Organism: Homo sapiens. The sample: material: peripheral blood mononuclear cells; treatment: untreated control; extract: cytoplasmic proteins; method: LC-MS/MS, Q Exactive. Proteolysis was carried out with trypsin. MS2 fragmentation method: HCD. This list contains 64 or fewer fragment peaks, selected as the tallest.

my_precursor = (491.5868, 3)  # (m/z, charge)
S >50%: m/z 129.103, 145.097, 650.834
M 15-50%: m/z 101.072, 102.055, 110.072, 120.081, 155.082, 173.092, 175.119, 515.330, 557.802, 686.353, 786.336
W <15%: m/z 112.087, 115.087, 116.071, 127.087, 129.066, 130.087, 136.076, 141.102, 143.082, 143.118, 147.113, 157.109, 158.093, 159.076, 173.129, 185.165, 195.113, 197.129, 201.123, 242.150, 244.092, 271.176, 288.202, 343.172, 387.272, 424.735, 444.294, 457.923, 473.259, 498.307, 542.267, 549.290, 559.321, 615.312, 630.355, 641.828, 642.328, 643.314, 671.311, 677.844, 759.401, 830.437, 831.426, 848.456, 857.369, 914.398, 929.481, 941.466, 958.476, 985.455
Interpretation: TAADRQAEDQVLR [confident]
Modifications: none | Chemical formula: C59H101N21O23 | Explained intensity: 64% | Backbone bonds with an ion: 11 of 12 | Organism: Homo sapiens | Order not fixed by the main ion series: R5-Q6
Fragment ions: y1 = 175.119, y2 = 288.202, y3 = 387.272, y4 = 515.330, y5 = 630.355, y6 = 759.401, y7 = 830.437, y9^2 = 557.802, y10^2 = 615.312, y11^2 = 650.834, y12^2 = 686.353, b2 = 173.092, b6 = 643.314, y1-H2O = 157.109, y1-NH3 = 158.093, y2-NH3 = 271.176, y4-NH3 = 498.307, y8-NH3 = 941.466, y9-NH3^2 = 549.290, y11-H2O^2 = 641.828, y12-NH3^2 = 677.844, b2-H2O = 155.082, a2 = 145.097, int. AA-CO = 115.087, int. AA = 143.082, int. DQ = 244.092, int. ADR = 343.172, immonium Q = 101.072, immonium E = 102.055, immonium R-NH3 = 112.087, y11-H2O^2 iso1 = 642.328